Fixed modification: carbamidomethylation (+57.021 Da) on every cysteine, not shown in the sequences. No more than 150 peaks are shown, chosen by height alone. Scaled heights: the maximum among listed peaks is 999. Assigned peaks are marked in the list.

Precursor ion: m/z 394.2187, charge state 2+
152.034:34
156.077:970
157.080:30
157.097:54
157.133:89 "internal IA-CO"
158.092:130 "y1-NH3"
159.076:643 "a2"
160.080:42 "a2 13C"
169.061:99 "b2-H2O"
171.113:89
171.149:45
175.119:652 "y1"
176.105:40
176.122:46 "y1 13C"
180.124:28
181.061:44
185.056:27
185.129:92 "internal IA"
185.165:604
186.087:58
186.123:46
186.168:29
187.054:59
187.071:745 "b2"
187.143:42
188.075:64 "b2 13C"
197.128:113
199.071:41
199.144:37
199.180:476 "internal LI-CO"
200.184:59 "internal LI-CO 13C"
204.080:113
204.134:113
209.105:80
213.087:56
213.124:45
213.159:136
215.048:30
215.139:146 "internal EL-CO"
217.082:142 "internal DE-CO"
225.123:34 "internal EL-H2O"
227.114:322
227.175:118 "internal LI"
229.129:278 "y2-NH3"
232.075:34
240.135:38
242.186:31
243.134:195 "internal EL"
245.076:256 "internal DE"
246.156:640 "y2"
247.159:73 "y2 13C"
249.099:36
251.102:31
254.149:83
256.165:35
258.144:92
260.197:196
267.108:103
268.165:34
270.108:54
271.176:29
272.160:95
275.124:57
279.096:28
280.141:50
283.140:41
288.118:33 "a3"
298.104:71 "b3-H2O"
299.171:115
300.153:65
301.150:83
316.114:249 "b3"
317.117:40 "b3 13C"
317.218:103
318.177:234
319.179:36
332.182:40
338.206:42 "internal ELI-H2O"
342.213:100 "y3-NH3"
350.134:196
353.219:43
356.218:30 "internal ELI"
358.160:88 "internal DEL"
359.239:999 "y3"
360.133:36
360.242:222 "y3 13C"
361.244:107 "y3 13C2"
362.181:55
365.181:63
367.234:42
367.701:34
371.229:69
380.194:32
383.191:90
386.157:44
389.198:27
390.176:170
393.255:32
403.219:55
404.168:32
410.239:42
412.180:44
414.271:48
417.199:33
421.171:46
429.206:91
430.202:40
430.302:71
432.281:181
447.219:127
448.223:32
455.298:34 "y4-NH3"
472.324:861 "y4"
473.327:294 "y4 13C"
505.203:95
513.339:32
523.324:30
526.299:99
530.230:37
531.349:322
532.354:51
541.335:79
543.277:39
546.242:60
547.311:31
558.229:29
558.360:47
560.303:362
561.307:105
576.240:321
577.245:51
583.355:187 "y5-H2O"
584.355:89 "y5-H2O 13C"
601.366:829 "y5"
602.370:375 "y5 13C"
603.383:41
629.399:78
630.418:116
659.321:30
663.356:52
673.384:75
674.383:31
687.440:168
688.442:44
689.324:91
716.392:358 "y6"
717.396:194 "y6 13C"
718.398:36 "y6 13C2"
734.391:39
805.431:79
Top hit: ADELIAR (confident, 99%)
Modifications: none
Calculated mass: 786.4236 Da
Intensity explained: 52%
Cleavages seen: 6 of 6
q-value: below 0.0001
Source protein: Ferric iron ABC transporter, periplasmic ferric iron-binding protein (SPO3287, Q5LNC5)

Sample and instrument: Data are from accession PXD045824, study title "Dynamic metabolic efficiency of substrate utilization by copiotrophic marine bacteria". Species listed for the study: Alteromonas macleodii and Ruegeria pomeroyi DSS-3. The sample: strain: DSS-3; material: cells; medium: acetate. Proteins were proteolysed with trypsin. MS instrument: Orbitrap Fusion.